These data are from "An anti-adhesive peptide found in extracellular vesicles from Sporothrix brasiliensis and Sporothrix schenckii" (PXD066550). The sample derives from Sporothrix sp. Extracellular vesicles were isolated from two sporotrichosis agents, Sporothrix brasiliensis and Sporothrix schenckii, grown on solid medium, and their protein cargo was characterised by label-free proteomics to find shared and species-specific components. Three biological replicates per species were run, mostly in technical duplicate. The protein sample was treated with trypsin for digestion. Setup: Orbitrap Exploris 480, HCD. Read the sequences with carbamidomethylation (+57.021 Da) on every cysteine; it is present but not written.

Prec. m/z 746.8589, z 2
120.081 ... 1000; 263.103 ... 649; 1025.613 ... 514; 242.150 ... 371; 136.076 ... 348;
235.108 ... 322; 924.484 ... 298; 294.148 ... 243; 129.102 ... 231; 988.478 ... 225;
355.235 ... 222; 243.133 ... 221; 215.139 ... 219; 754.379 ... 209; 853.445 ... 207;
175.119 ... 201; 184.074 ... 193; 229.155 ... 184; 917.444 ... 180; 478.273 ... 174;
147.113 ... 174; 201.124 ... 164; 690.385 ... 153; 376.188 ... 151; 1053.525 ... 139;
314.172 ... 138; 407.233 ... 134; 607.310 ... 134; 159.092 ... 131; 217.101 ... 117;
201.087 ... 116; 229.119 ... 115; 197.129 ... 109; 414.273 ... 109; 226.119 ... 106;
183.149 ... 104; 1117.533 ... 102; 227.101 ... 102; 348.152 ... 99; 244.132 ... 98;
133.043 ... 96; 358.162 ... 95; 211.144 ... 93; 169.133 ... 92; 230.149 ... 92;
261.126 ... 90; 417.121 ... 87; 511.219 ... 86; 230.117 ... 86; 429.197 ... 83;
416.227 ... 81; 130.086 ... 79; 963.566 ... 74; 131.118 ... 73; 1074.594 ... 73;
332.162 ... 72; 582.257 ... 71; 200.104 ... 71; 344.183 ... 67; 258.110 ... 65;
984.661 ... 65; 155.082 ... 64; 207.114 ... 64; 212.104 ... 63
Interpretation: FDLEAYFEALM(ox)K (prob. 99%)
Chemical formula: C70H101N13O21S
Mass error: +5.1 ppm
Cleavages seen: 10 of 11
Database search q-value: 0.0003
Protein: ATP synthase F(0) complex subunit e, mitochondrial (TIM11, A0ABP0C795)
Residues: 81-92
Residues whose order the peaks leave open: F1-D2
Ion assignments: 120.081 is imm F; 129.102 is y1-H2O; 130.086 is y1-NH3; 136.076 is imm Y; 147.113 is y1; 230.149 is y2-CH4SO; 235.108 is a2; 263.103 is b2; 294.148 is y2; 314.172 is internal LEA; 332.162 is internal ALM(ox); 348.152 is internal FEA; 358.162 is internal DLE; 376.188 is b3; 407.233 is y3; 414.273 is y4-CH4SO; 429.197 is internal DLEA; 478.273 is y4; 511.219 is internal EAYF; 607.310 is y5; 690.385 is y6-CH4SO; 754.379 is y6; 853.445 is y7-CH4SO; 917.444 is y7; 924.484 is y8-CH4SO; 988.478 is y8; 1053.525 is y9-CH4SO; 1117.533 is y9